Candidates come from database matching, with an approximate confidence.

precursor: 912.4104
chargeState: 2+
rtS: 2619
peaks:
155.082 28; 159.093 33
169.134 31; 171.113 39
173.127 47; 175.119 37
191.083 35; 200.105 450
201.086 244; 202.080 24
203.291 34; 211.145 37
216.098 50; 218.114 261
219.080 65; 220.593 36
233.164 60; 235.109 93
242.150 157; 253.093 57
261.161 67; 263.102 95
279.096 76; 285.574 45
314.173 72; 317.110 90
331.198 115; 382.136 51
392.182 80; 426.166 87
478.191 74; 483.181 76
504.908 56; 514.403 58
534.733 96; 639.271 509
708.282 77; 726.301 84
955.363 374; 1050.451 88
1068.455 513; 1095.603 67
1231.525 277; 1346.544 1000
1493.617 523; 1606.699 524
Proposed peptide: HDETGVSNDLYDFLQA
Probability correct: 0.99
Other contenders: n/a
Formula: C79H114N20O30
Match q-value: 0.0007
Cleavage: one end was not made by the enzyme
Order not shown by the fragments: H1-D2, G5-V6, N8-D9, Q15-A16
Assigned peaks:
ion	m/z
y2	218.11
y3	331.20
b2	253.09
b3	382.14
b4	483.18
b6	639.27
b7	726.30
b9	955.36
b9^2	478.19
b10	1068.46
b10^2	534.73
b11	1231.53
b12	1346.54
b13	1493.62
b14	1606.70
y2-H2O	200.11
y2-NH3	201.09
y3-NH3	314.17
b10-H2O	1050.45
internal SN	202.08
internal FL-CO	233.16
internal DF-CO	235.11
internal LQ	242.15
internal FL	261.16
internal DF	263.10
internal YD	279.10
internal SND	317.11
internal DLY	392.18
internal YDF	426.17

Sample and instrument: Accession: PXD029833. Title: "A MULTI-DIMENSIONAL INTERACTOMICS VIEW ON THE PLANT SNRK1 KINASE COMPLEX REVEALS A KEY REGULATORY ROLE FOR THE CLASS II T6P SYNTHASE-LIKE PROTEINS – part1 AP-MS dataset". Species: Arabidopsis thaliana. Protease used: trypsin.